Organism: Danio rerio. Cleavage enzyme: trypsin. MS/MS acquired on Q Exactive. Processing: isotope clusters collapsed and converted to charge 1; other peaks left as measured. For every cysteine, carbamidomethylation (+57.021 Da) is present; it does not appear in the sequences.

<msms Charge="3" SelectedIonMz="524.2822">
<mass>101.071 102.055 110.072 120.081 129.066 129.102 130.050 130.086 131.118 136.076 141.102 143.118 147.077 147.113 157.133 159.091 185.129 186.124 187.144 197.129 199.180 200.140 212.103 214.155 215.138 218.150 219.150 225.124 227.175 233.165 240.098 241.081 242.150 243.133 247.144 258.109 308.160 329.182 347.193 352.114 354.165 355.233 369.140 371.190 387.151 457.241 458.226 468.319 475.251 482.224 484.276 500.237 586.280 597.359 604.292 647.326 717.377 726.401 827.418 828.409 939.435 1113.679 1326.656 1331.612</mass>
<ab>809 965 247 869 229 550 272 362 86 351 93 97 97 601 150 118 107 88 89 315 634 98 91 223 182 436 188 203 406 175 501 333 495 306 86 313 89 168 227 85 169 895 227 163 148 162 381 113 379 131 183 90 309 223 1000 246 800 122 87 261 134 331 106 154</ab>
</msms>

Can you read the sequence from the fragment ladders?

The 3+ precursor ion, m/z 524.2822, has neutral mass 1569.825 Da.

In the y series, reading runs from the C-terminus and begins at water plus a proton (19.018):
y1 147.113: +128.095 = K
y2 218.150: +71.037 = A
y3 347.193: +129.043 = E
y4 475.251: +128.058 = Q
y5 604.292: +129.041 = E
y6 717.377: +113.085 = L/I
Gap between the last y ion and the whole peptide (MH+): 853.46 = a gap of unknown composition

b-ion series, N-terminus onward, starting at 1.007 (a proton):
b2 227.175: +226.168 = a gap consistent with L/I + L/I
b3 355.233: +128.058 = Q
b4 468.319: +113.086 = L/I
b5 597.359: +129.040 = E
b6 726.401: +129.042 = E

Between the cleavages of b 726.401 and y 717.377, by the precursor mass: 128.06 = Q

The steps fix (226.168 Da)QLEEQLEQEAK, where a mass stands for residues that they leave open. L is written for L/I.

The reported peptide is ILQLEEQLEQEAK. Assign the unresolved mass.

The gap of 226.168 is IL, calculated 226.168.
The peptide's calculated mass is 1569.825 Da.

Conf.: 0.99
Interpreted peaks:
101.071 imm Q
102.055 imm E
129.102 y1-H2O+
130.086 y1-NH3+
147.113 y1+
199.180 a2+
200.140 y2-H2O+
214.155 internal LQ-CO
215.138 internal LE-CO
218.150 y2+
225.124 internal LE-H2O
227.175 b2+
240.098 internal EQ-H2O
242.150 internal LQ
243.133 internal LE
258.109 internal EQ
329.182 y3-H2O+
347.193 y3+
355.233 b3+
369.140 internal EEQ-H2O
371.190 internal QLE
387.151 internal EEQ
457.241 y4-H2O+
458.226 y4-NH3+
468.319 b4+
475.251 y4+
484.276 internal LQLE
500.237 internal QLEE
586.280 y5-H2O+
597.359 b5+
604.292 y5+
717.377 y6+
726.401 b6+
827.418 y7-H2O+
828.409 y7-NH3+
1326.656 y11-H2O+